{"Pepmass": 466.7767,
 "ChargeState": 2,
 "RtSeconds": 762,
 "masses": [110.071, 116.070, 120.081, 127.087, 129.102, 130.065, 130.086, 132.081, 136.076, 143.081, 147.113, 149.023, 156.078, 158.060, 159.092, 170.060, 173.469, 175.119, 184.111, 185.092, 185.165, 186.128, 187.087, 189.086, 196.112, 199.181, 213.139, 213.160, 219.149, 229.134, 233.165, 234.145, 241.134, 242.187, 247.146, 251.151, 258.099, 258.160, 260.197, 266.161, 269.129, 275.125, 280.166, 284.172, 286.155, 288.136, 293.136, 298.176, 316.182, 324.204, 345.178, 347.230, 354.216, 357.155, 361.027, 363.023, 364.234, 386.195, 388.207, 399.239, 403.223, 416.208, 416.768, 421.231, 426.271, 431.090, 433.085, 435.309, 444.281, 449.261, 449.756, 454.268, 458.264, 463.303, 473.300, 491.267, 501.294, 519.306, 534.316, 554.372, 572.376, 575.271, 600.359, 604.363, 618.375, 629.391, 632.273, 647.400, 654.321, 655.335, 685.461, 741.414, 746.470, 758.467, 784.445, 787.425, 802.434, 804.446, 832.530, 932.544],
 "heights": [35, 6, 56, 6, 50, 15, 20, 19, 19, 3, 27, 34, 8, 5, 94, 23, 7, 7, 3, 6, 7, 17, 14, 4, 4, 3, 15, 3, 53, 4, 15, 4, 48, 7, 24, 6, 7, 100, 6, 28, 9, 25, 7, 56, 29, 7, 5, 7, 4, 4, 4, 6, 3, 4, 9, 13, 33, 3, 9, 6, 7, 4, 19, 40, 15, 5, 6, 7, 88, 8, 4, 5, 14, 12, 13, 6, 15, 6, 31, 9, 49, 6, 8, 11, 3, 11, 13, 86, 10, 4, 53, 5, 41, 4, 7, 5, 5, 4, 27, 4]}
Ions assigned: 147.113 (y1), 284.172 (y2), 421.231 (y3), 534.316 (y4), 647.400 (y5), 324.204 (y5 2+), 746.470 (y6), 286.155 (b2), 399.239 (b3), 129.102 (y1-H2O), 130.086 (y1-NH3), 266.161 (y2-H2O), 403.223 (y3-H2O), 258.160 (a2), 458.264 (prec-NH3 2+), 932.544 (prec), 364.234 (internal-ILH), 388.207 (internal-LHH), 463.303 (internal-VILH), 501.294 (internal-ILHH), 110.071 (imm(H)), 159.092 (imm(W))
Suggested sequence: WVILHHK (confidence 99%)
Modified residues: none | Chemical formula: C46H69N13O8 | Calculated mass: 931.5392 Da | Explained intensity: 43% | Bonds covered: 6 of 6 | Protein: Cytochrome b5 (Cyb5a, P56395) | Observed mass: 931.539 Da | Peptide ends: one end was not made by the enzyme

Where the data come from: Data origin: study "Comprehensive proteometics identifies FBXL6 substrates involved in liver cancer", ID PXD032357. Species of origin: Mus musculus. Digestion of the proteins employed trypsin. Instrument = Orbitrap Fusion; fragmentation = HCD.